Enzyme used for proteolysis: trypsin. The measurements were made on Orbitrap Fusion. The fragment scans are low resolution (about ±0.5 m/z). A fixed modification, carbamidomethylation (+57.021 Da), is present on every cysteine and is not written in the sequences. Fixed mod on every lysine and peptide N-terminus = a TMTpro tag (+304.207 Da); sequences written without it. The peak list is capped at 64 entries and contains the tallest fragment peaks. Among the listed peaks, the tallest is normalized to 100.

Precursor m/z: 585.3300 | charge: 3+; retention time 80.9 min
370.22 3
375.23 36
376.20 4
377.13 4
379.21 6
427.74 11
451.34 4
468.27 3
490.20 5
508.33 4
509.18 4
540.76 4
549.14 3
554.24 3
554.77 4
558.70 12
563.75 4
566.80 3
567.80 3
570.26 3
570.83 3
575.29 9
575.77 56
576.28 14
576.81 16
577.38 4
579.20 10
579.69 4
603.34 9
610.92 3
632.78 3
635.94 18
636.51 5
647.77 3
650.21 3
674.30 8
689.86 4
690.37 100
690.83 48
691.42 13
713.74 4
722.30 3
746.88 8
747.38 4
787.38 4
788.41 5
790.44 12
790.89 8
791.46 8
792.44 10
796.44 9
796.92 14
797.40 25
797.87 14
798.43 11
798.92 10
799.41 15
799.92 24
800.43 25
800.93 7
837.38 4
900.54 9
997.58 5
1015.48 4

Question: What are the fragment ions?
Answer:
y3 +ISR: 375.23
y4 +D: 490.20
y5 +I: 603.34
y6 +A: 674.30
y7 +L: 787.38
y8 +I: 900.54
y9 +D: 1015.48
y9^2: 508.33
b1 +Y: 468.27
b4^2 +DRD: 427.74
b6^2 +IL: 540.76
b7^2 +A: 576.28
b9^2 +ID: 690.37
b10^2 +I: 746.88
b11^2 +S: 790.44
b4-NH3: 837.38
y3 M+1: 376.20

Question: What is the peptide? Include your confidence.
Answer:
* YDRDILAIDISR (prob. 0.99)